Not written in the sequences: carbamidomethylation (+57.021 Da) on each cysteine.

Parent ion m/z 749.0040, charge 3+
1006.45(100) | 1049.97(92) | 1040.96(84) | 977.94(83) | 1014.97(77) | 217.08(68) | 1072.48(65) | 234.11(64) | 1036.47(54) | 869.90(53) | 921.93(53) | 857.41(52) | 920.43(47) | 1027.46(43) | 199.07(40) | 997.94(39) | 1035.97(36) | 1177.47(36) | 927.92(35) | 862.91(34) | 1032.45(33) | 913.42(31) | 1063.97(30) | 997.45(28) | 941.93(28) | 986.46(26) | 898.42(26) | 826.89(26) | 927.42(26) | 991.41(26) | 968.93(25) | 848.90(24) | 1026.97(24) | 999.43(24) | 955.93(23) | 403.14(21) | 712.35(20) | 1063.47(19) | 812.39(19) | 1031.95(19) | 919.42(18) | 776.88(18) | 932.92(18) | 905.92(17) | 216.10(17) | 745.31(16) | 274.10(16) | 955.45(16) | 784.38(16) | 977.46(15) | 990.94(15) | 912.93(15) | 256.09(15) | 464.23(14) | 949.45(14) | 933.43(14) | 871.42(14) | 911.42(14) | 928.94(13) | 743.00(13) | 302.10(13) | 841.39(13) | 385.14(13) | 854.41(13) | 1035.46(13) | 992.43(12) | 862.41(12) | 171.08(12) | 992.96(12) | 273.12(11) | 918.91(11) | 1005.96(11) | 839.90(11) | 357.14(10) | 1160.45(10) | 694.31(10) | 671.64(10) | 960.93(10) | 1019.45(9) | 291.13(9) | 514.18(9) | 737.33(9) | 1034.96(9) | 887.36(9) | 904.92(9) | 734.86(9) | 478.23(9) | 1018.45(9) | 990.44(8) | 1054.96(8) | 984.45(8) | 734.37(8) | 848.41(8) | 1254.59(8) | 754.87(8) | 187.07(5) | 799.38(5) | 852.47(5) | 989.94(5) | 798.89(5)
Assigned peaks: b19(2+) at 1006.45, b20(2+) at 1049.97, b20-H2O(2+) at 1040.96, b18(2+) at 977.94, y19(2+) at 1014.97, b2 at 217.08, y20(2+) at 1072.48, y2 at 234.11, y17(2+) at 921.93, y16(2+) at 857.41, b17(2+) at 920.43, b2-H2O at 199.07, b19-NH3(2+) at 997.94, y11 at 1177.47, b16(2+) at 862.91, y17-NH3(2+) at 913.42, y20-NH3(2+) at 1063.97, b19-H2O(2+) at 997.45, y18(2+) at 986.46, y9 at 991.41, b18-H2O(2+) at 968.93, y16-NH3(2+) at 848.90, b4 at 403.14, y20-H2O(2+) at 1063.47, y2-H2O at 216.10, b7 at 745.31, b3 at 274.10, b9 at 955.45, y17-H2O(2+) at 912.93, b3-H2O at 256.09, b17-H2O(2+) at 911.42, parent-H2O(3+) at 743.00, int. N[Deamidated]GE at 302.10, b4-H2O at 385.14, b16-NH3(2+) at 854.41, y3-H2O at 273.12, y19-H2O(2+) at 1005.96, y11-NH3 at 1160.45, y3 at 291.13, b5-H2O at 514.18, b14(2+) 13C at 734.86, b9(2+) at 478.23, b14(2+) at 734.37, y16-H2O(2+) at 848.41, b12 at 1254.59, int. GE at 187.07
Assignment: TN[Deamidated]GEEGRPLLGEGREQDDGSQ
Posterior probability: 0.99
Calculated monoisotopic mass: 2243.9891 Da
Precursor error: +0.5 ppm
Matched intensity: 61%
Neutral mass: 2243.990 Da

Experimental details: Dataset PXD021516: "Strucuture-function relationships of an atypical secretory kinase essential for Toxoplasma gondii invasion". Sample from Toxoplasma gondii GT1. The protein sample was treated with trypsin for digestion. Data acquired on Q Exactive Plus.